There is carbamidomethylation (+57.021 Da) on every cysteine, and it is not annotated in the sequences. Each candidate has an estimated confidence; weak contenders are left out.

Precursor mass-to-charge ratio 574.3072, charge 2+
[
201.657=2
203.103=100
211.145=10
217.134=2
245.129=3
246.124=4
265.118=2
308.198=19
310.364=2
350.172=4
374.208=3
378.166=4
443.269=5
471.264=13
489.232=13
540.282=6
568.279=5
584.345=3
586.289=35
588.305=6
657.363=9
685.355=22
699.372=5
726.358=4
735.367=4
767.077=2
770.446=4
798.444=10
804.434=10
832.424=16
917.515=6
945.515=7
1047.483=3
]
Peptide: IPPIYDVFPS, probability 0.99
Chemical formula: C57H82N10O15
Monoisotopic mass: 1146.5961 Da
Precursor error: +3.3 ppm
Backbone bonds with an ion: 6 of 9
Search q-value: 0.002
Measured neutral mass: 1146.600 Da
Termini: one end was not made by the enzyme
Residues whose order the peaks leave open: I1-P2, I4-Y5, P9-S10
Peaks accounted for:
* 203.10 = y(2)
* 211.15 = b(2)
* 217.13 = internal-FP-CO
* 245.13 = internal-FP
* 308.20 = b(3)
* 350.17 = y(3)
* 374.21 = internal-PIY
* 378.17 = internal-YDV
* 471.26 = internal-PPIY
* 584.35 = b(5)
* 586.29 = internal-PPIYD
* 588.31 = internal-PIYDV
* 685.36 = internal-PPIYDV
* 699.37 = b(6)
* 770.45 = a(7)
* 798.44 = b(7)
* 917.52 = a(8)
* 945.52 = b(8)

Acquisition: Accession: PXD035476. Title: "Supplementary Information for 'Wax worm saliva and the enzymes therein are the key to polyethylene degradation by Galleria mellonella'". The material is from Galleria mellonella. Sample conditions: material: saliva; time: larva; medium: beeswax. enzyme=trypsin. What were the spectra measured on? Q Exactive HF.